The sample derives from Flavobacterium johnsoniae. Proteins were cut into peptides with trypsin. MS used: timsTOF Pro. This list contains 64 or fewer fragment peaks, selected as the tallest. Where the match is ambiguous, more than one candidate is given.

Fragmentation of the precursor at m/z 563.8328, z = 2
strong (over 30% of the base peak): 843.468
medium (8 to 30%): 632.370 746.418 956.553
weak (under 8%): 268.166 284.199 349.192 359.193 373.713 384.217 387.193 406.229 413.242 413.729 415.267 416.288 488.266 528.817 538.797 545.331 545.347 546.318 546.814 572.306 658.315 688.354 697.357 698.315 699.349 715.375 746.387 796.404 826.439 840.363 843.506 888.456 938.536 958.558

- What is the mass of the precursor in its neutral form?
  Using (m/z − 1.00728) × 2, the mass is 1125.651 Da.

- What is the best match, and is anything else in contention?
  1) GILPNSELRK [0.99]

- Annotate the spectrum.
  545.347: y4, 632.370: y5, 746.418: y6, 373.713: y6++, 843.468: y7, 956.553: y8, 284.199: b3, 826.439: y7-NH3, 413.729: y7-NH3++, 938.536: y8-H2O